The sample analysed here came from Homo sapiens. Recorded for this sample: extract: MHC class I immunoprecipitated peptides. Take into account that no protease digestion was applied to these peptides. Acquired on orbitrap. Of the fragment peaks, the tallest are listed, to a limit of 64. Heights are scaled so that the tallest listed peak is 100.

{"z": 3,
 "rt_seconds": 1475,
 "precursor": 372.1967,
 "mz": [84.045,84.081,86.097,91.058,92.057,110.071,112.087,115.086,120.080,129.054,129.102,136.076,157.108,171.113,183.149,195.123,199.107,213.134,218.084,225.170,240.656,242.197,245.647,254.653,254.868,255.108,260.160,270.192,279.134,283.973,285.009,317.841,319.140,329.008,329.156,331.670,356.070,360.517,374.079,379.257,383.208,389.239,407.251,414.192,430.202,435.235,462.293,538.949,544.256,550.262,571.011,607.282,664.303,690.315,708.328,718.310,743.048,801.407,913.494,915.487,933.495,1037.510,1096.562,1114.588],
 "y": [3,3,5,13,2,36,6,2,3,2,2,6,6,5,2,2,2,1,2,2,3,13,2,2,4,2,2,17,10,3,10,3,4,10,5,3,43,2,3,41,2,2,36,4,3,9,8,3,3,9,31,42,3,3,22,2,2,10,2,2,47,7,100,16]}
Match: RIHTGDRPY
How sure: firm, 99%
Error: +0.3 ppm
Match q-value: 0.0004
Precursor neutral mass: 1113.568 Da
Order not shown by the fragments: R1-I2
Interpreted peaks: L/I immonium = 86.097 | H immonium = 110.071 | R-NH3 immonium = 112.087 | Y immonium = 136.076 | b3-H2O^2+ = 195.123 | a2 = 242.197 | b4-H2O^2+ = 245.647 | b4^2+ = 254.653 | b2 = 270.192 | y2 = 279.134 | int. GDR = 329.156 | b6-H2O^2+ = 331.670 | a3 = 379.257 | b3-H2O = 389.239 | b3 = 407.251 | y7-H2O^2+ = 414.192 | int. TGDR = 430.202 | y3 = 435.235 | y4 = 550.262 | y5 = 607.282 | y6-H2O = 690.315 | y6 = 708.328 | b8-H2O = 915.487 | b8 = 933.495